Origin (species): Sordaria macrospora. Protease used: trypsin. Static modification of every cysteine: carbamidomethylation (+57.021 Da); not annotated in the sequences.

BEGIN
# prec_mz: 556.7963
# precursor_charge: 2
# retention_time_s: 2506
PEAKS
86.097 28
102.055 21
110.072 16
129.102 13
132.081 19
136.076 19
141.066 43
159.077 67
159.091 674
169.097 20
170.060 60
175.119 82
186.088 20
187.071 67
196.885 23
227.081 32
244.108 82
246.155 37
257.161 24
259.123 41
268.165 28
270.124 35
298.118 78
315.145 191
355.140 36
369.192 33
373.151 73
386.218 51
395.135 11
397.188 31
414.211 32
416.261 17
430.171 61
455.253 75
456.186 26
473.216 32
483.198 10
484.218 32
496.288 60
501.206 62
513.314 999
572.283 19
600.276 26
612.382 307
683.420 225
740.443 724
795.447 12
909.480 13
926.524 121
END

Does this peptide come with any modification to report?
None.

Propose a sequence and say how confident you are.
  GEWGAVPAVAR (99%)

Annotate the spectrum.
175.119 -> y(1) +R | 246.155 -> y(2) +A | 416.261 -> y(4) +AV | 513.314 -> y(5) +P | 257.161 -> y(5)^2 | 612.382 -> y(6) +V | 683.420 -> y(7) +A | 740.443 -> y(8) +G | 926.524 -> y(9) +W | 187.071 -> b(2) +GE | 373.151 -> b(3) +W | 430.171 -> b(4) +G | 501.206 -> b(5) +A | 600.276 -> b(6) +V | 496.288 -> y(5)-17 | 455.253 -> y(9)-17^2 | 355.140 -> b(3)-18 | 483.198 -> b(5)-18 | 159.077 -> a(2) | 473.216 -> a(5) | 572.283 -> a(6) | 169.097 -> int PA | 244.108 -> int WG | 268.165 -> int AVP | 315.145 -> int WGA | 414.211 -> int WGAV | 102.055 -> E immonium | 159.091 -> W immonium

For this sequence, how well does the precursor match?
Error in ppm: +0.5 (calculated m/z 556.7960).

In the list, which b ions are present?
b2, b3, b4, b5 and b6.

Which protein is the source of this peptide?
Aconitate hydratase, mitochondrial (SMACR_03518, A0A8S9A201), residues 605 to 615.